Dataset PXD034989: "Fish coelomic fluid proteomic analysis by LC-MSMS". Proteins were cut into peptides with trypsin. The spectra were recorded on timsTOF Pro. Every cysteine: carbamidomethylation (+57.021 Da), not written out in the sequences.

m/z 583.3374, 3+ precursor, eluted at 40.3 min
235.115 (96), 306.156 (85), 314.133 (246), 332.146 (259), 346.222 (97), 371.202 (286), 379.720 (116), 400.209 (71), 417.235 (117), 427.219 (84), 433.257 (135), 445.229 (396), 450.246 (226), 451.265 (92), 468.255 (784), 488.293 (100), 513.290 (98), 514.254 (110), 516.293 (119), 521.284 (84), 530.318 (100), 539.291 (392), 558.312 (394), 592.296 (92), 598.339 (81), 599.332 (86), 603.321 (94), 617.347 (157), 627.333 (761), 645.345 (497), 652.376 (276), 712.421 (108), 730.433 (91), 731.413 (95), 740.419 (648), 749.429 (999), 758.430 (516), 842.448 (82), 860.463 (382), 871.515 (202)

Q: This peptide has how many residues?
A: It has 16 residues.

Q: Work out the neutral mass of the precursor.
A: The m/z less the proton mass (1.00728), all multiplied by 3, is 1746.990 Da.

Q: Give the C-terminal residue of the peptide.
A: K (lysine).

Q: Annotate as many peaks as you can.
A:
749.429: y(7)
468.255: y(4)
627.333: b(6)-H2O
740.419: b(7)-H2O
758.430: b(7)
645.345: b(6)
445.229: b(4)
558.312: b(5)
539.291: y(5)
860.463: y(8)-NH3
371.202: y(3)
652.376: y(6)
332.146: b(3)
314.133: b(3)-H2O
450.246: y(4)-H2O
871.515: b(8)
617.347: a(6)
516.293: int. PIAPH
417.235: a(4)
379.720: b(7)++
530.318: a(5)
731.413: y(7)-H2O
603.321: int. PIAPHS
451.265: int. HILS
730.433: a(7)
306.156: int. APH
427.219: b(4)-H2O
521.284: y(5)-H2O

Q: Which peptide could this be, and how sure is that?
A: GHHILSLIQPIAPHSK
Match probability: 99%

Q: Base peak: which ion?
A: m/z 749.429 corresponds to y(7), i.e. the last 7 residues (PIAPHSK), charge 1+.